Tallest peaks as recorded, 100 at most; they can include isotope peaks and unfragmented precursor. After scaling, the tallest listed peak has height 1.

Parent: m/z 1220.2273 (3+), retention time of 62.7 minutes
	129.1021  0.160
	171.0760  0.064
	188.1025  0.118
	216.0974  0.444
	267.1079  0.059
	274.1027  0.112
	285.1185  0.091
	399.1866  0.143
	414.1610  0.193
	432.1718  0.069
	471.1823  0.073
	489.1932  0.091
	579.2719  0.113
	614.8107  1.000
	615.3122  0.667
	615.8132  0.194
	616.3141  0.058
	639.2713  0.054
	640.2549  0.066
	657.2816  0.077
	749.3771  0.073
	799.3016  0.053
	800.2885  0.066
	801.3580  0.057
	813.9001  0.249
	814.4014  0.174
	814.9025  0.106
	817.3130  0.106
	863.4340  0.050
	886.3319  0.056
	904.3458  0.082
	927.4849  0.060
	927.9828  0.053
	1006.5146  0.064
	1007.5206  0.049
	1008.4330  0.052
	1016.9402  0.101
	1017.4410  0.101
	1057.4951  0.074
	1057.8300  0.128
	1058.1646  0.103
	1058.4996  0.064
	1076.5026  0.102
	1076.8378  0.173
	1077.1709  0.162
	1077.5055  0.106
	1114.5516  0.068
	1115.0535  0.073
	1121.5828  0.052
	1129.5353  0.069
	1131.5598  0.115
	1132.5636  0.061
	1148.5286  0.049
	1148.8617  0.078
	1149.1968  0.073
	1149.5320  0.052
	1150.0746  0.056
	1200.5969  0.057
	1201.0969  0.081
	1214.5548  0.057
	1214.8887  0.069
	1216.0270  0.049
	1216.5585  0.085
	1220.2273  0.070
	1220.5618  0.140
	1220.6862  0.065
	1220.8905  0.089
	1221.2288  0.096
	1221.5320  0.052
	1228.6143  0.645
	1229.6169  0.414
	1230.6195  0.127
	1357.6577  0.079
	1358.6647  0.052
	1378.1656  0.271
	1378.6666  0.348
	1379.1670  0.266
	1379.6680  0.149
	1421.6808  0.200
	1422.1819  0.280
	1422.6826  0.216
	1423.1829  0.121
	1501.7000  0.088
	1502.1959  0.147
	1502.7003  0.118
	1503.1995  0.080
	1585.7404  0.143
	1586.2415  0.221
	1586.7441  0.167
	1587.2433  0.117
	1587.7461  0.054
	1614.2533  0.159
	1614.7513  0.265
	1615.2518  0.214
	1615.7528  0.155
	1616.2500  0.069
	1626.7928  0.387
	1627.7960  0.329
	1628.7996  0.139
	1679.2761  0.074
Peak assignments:
* 579.2719 = y(5)
* 749.3771 = y(7)
* 1131.5598 = y(11)
* 1228.6143 = y(12)
* 614.8107 = y(12) 2+
* 1357.6577 = y(13)
* 1626.7928 = y(16)
* 813.9001 = y(16) 2+
* 863.4340 = y(17) 2+
* 927.4849 = y(18) 2+
* 1006.5146 = y(20) 2+
* 1114.5516 = y(22) 2+
* 1150.0746 = y(23) 2+
* 1200.5969 = y(24) 2+
* 1378.1656 = y(27) 2+
* 1421.6808 = y(28) 2+
* 1501.7000 = y(29) 2+
* 1585.7404 = y(31) 2+
* 1614.2533 = y(32) 2+
* 1148.5286 = y(34) 3+
* 216.0974 = b(2)
* 432.1718 = b(4)
* 489.1932 = b(5)
* 657.2816 = b(7)
* 817.3130 = b(8)
* 904.3458 = b(9)
* 1016.9402 = b(20) 2+
* 1216.0270 = b(24) 2+
* 285.1185 = b(3)-H2O
* 414.1610 = b(4)-H2O
* 471.1823 = b(5)-H2O
* 639.2713 = b(7)-H2O
* 640.2549 = b(7)-NH3
* 799.3016 = b(8)-H2O
* 800.2885 = b(8)-NH3
* 886.3319 = b(9)-H2O
* 188.1025 = a(2)
* 1220.2273 = prec 3+
* 274.1027 = int(SEG)
* 399.1866 = int(PTAE)
* 615.3122 = y(12) 2+ iso1
* 615.8132 = y(12) 2+ iso2
* 616.3141 = y(12) 2+ iso3
* 814.4014 = y(16) 2+ iso1
* 814.9025 = y(16) 2+ iso2
* 927.9828 = y(18) 2+ iso1
* 1017.4410 = b(20) 2+ iso1
* 1115.0535 = y(22) 2+ iso1
* 1132.5636 = y(11) iso1
* 1148.8617 = y(34) 3+ iso1
* 1149.1968 = y(34) 3+ iso2
* 1149.5320 = y(34) 3+ iso3
* 1201.0969 = y(24) 2+ iso1
* 1220.5618 = prec 3+ iso1
* 1220.8905 = prec 3+ iso2
* 1221.2288 = prec 3+ iso3
* 1229.6169 = y(12) iso1
* 1230.6195 = y(12) iso2
* 1358.6647 = y(13) iso1
* 1378.6666 = y(27) 2+ iso1
* 1379.1670 = y(27) 2+ iso2
* 1379.6680 = y(27) 2+ iso3
* 1422.1819 = y(28) 2+ iso1
* 1422.6826 = y(28) 2+ iso2
* 1423.1829 = y(28) 2+ iso3
* 1502.1959 = y(29) 2+ iso1
* 1502.7003 = y(29) 2+ iso2
* 1503.1995 = y(29) 2+ iso3
* 1586.2415 = y(31) 2+ iso1
* 1586.7441 = y(31) 2+ iso2
* 1587.2433 = y(31) 2+ iso3
* 1614.7513 = y(32) 2+ iso1
* 1615.2518 = y(32) 2+ iso2
* 1615.7528 = y(32) 2+ iso3
* 1627.7960 = y(16) iso1
* 1628.7996 = y(16) iso2
Candidate: NTSEGPAC[Carbamidomethyl]SPEETASESAKVPTAEPPGEVAVSESTR
Est. probability: 99%
Calculated mass: 3657.6588 Da | Share of listed intensity explained: 86% | Cleavages seen: 18 of 35 | Source protein: Myosin-binding protein H (MYBPH, Q13203) | Measured neutral mass: 3657.660 Da | Stretches of unproven order: N1-T2, S3-E4, P6-A7, P10-E12, S15-E16, S17-A18, P21-A23, P26-V29, A30-V31, S32-R36

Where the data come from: The sample was taken from Homo sapiens. Sample conditions: method: strong cation exchange fractionation; extract: strong cation exchange peptide fraction; fraction: SCX fraction 3. The peptides result from digestion with trypsin. Which fragmentation method? HCD.